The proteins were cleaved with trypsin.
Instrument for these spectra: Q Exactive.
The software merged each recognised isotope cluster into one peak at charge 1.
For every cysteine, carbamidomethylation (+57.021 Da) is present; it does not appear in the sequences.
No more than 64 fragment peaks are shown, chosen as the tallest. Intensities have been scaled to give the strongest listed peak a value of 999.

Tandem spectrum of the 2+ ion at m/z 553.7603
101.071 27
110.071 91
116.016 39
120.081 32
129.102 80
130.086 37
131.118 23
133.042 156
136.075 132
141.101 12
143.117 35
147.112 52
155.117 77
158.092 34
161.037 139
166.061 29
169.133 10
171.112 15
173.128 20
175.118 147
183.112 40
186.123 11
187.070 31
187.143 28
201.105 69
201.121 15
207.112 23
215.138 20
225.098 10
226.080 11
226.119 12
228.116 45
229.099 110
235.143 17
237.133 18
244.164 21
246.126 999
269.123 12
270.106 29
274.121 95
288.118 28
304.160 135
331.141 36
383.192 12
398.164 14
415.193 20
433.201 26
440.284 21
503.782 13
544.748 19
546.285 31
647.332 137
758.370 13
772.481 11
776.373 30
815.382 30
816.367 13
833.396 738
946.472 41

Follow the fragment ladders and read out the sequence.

Precursor m/z = 553.7603, charge = 2+, neutral mass = 1105.506 Da.

y ladder (C-terminus first), start = water + proton (19.018):
y1 175.118: +156.100 = R
y2 304.160: +129.042 = E
y3 433.201: +129.041 = E
y4 546.285: +113.084 = L/I
y5 647.332: +101.047 = T
y6 776.373: +129.041 = E
y7 833.396: +57.023 = G
y8 946.472: +113.076 = L/I
Gap between the last y ion and the whole peptide (MH+): 160.04 = C(+57.02)

Starting from a proton (1.007), the b series reads from the N-terminus:
b2 274.121: +273.114 = a gap, perhaps C(+57.02) + L/I, or S + W
b3 331.141: +57.020 = G

So the match is CIGETLEER, and its mass works out to 1105.507 Da. The steps do not tell L from I, so the letters chosen there are not shown by the ladders.

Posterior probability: 0.99
Explained peaks:
133.042: a1
143.117: internal IG-CO
158.092: y1-NH3
171.112: internal IG
175.118: y1
187.070: internal GE
187.143: internal TL-CO
215.138: internal TL
246.126: a2
270.106: internal GET-H2O
274.121: b2
288.118: internal GET
304.160: y2
331.141: b3
415.193: y3-H2O
433.201: y3
544.748: precursor-H2O(2+)
546.285: y4
647.332: y5
758.370: y6-H2O
776.373: y6
815.382: y7-H2O
816.367: y7-NH3
833.396: y7
946.472: y8